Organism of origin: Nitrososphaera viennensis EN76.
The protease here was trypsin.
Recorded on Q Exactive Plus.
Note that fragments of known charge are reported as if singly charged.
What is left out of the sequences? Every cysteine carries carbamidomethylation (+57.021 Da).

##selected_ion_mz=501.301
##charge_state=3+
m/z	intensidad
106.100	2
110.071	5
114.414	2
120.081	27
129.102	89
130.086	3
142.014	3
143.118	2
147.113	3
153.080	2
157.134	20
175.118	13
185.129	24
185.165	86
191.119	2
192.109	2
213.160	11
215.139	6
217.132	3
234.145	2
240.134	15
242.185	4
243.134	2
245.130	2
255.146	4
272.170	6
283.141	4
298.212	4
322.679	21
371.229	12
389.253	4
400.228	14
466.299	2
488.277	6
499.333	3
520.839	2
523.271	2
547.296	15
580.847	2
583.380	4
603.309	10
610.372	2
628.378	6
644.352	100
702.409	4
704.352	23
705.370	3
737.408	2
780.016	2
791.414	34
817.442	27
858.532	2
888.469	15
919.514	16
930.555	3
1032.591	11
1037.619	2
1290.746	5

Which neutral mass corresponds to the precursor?
It comes to 1500.881 Da, via (m/z − 1.00728) × 3.

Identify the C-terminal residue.
The residue is arginine (R).

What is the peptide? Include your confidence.
1. VIEKLKFPFQPR - near certain, 99%

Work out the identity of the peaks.
F immonium = 120.081; y1 = 175.118; a2 = 185.165; y3-NH3++ = 192.109; b2 = 213.160; internal IE-CO = 215.139; internal KL = 242.185; internal IE = 243.134; y2-NH3 = 255.146; y2 = 272.170; y5++ = 322.679; internal IEK = 371.229; internal LKF = 389.253; y3 = 400.228; y4 = 547.296; y9++ = 580.847; b5 = 583.380; y5 = 644.352; y6 = 791.414; b7 = 858.532; y7 = 919.514; y8 = 1032.591

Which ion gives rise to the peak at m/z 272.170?
The ion y2 gives the peak at m/z 272.170; it corresponds to the last 2 residues (PR), charge 1+.